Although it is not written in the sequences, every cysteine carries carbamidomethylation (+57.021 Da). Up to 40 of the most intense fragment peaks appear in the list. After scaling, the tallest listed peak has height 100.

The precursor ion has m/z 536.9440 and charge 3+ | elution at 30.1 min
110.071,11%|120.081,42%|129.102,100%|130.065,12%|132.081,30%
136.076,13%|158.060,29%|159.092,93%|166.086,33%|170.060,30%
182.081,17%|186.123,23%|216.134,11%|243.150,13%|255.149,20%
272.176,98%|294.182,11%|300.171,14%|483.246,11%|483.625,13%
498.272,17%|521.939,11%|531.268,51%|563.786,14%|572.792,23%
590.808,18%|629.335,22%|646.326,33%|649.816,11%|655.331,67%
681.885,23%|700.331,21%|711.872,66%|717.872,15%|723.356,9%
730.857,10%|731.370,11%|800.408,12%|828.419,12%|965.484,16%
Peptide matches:
  WIESKHKSDFGKF (confidence 99%)
Formula: C76H109N19O20
Source protein: Calreticulin (CALR, P27797)
Position in protein: 37-49
Taxon: Homo sapiens
Observed mass: 1607.810 Da
Stretches of unproven order: S4-K5, S8-D9, F10-G11
Interpreted peaks: 110.071 is imm. H | 120.081 is imm. F | 159.092 is imm. W | 166.086 is y1 | 186.123 is int. GK | 216.134 is int. SK | 272.176 is a2 | 294.182 is y2 | 300.171 is b2 | 483.246 is y8^2+ | 498.272 is y4 | 531.268 is prec-NH3^3+ | 590.808 is y10^2+ | 646.326 is y11-H2O^2+ | 649.816 is b11-NH3^2+ | 655.331 is y11^2+ | 700.331 is y6 | 711.872 is y12^2+ | 828.419 is y7 | 965.484 is y8

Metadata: The sample material stems from Homo sapiens. Which fragmentation method? HCD.